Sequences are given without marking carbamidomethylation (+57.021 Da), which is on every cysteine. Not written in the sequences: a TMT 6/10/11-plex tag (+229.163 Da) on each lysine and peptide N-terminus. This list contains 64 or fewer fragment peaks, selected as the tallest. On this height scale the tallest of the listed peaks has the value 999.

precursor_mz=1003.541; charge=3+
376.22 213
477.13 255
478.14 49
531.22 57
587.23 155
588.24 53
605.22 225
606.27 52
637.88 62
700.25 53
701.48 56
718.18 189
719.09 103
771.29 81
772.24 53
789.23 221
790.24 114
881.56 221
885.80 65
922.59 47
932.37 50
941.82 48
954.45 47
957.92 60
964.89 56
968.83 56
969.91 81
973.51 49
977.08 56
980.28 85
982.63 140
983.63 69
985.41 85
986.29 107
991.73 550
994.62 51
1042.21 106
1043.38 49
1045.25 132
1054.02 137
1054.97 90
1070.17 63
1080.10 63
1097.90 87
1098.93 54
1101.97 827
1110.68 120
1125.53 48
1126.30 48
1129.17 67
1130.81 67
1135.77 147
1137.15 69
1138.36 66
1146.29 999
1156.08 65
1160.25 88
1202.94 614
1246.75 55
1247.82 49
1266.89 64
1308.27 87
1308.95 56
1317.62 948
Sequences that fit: {"TISPEEGVSYLENLDETIALQTK": 0.90}
Modified residues: only the fixed ones
Formula: C127[13C]8H220N28[15N]2O46
Bonds covered: 10 of 22
Cleavage: one end was not made by the enzyme
Explained peaks: 376.22 y(1) | 477.13 y(2) | 478.14 y(2)+i | 531.22 b(3) | 587.23 y(3)-18 | 605.22 y(3) | 606.27 y(3)+i | 700.25 y(4)-18 | 718.18 y(4) | 719.09 y(4)+i | 771.29 y(5)-18 | 789.23 y(5) | 790.24 y(5)+i | 881.56 b(14)^2 | 985.41 y(7)-18 | 986.29 y(7)-17 | 1042.21 b(8) | 1043.38 b(8)+i | 1054.02 b(17)^2 | 1101.97 b(18)-18^2 or b(18)-17^2 | 1110.68 b(18)^2 | 1126.30 y(18)^2 | 1146.29 b(19)^2 | 1202.94 b(20)^2 | 1308.27 b(22)-18^2 | 1317.62 b(22)^2

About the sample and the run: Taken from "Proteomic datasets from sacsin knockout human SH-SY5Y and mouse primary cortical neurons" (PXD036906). The sample was obtained from Mus musculus. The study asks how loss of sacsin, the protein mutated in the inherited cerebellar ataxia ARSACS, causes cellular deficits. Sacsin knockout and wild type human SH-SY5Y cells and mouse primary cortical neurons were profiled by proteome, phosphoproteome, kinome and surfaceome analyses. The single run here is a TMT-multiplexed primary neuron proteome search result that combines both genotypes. The peptides come from proteins digested with trypsin. Method used for fragmentation: CID. Fragment masses are of low resolution, good to about 0.5 m/z.